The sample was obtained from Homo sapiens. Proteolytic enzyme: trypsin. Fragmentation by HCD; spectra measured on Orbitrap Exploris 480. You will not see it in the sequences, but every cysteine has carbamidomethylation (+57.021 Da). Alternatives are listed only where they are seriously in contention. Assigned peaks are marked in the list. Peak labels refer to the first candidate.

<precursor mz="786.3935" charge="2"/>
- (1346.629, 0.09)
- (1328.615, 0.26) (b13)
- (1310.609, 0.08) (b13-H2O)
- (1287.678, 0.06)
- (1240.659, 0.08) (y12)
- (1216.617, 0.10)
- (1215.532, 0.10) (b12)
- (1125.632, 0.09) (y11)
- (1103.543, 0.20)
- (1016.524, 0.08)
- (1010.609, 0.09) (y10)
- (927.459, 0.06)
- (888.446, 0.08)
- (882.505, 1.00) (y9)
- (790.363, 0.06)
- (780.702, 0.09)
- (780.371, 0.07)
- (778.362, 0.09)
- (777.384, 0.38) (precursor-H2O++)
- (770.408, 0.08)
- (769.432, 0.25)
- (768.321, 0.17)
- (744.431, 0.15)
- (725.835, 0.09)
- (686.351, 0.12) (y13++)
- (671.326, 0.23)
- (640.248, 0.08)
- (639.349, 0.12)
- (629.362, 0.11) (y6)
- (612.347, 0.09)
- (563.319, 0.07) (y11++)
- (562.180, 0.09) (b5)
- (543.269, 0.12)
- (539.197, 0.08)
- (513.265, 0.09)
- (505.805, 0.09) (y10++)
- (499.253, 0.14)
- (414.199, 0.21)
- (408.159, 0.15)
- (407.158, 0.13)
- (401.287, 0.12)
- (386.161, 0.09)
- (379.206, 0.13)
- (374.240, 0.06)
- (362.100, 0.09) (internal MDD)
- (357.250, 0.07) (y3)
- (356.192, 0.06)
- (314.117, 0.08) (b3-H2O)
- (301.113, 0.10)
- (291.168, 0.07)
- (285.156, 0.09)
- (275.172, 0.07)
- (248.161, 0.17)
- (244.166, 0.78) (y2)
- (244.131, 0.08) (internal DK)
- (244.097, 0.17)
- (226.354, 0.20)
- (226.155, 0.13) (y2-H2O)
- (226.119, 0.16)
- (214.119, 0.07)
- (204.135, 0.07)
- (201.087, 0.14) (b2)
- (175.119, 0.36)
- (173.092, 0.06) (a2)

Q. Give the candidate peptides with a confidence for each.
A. EAMDDKPGVSGQLPK (0.99)

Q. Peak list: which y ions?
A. y2, y3, y6, y9, y10, y11, y12 and y13.

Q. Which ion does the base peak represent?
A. mz=882.505; ion=y9; description=the last 9 residues (PGVSGQLPK), charge 1+

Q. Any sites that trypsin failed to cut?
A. No, none.

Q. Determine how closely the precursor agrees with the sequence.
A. The m/z calculates to 786.3903, so the error is +4.0 ppm.